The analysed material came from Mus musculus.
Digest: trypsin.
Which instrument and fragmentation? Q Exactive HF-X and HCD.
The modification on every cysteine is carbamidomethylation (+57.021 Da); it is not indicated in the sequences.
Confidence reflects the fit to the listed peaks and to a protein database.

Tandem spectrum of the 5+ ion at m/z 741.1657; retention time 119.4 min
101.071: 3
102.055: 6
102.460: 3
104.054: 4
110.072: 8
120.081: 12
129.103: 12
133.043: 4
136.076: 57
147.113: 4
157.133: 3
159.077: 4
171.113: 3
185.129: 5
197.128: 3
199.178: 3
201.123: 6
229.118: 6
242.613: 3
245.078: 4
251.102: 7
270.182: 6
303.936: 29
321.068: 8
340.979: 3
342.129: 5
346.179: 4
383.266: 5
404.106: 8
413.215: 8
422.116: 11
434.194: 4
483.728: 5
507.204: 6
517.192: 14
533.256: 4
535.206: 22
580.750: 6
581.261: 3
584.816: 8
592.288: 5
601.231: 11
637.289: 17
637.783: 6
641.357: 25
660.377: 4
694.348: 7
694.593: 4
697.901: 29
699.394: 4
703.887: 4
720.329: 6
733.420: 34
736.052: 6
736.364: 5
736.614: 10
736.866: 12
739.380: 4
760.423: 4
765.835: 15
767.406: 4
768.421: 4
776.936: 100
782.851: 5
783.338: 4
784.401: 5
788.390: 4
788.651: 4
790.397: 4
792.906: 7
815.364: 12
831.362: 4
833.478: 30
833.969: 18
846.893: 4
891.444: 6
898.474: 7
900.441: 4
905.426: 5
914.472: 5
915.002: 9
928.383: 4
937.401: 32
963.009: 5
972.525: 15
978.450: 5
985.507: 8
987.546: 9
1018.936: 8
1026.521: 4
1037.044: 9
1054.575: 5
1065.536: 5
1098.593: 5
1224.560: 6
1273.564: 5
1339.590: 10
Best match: CCTLPEDQRLPCVEDYLSAILNRVCLLHEK
Estimated confidence: confident, 99%
Modifications: only the fixed ones
Calculated mass: 3700.7834 Da
Mass error: +2.4 ppm
Intensity explained: 65%
Bonds covered: 19 of 29
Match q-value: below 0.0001
From protein: Albumin (Alb, P07724)
Protein positions: 461-490
Observed mass: 3700.792 Da
Peak identities: 776.94 y13^2; 136.08 immonium Y; 733.42 y12^2; 937.40 b15^2; 833.48 y14^2; 697.90 y11^2; 641.36 y10^2; 535.21 b4; 637.29 b10^2; 765.84 b12^2; 972.53 y16^2; 517.19 b4-H2O; 129.10 y1-H2O; 815.36 b13^2; 601.23 internal-PCVED; 422.12 b3; 915.00 y15^2; 1037.04 y17^2; 110.07 immonium H; 321.07 b2; 584.82 y9^2; 413.22 y3; 1018.94 b16^2; 404.11 b3-H2O; 898.47 y7; 102.06 immonium E; 507.20 a4; 580.75 b9^2; 201.12 internal-LS; 229.12 internal-VE; 1054.58 y8; 1273.56 b10; 185.13 internal-AI; 342.13 internal-PED; 768.42 y13-NH3^2; 245.08 internal-ED; 159.08 internal-SA; 133.04 a1; 928.38 b15-H2O^2; 147.11 y1; 101.07 immonium Q; 157.13 internal-AI-CO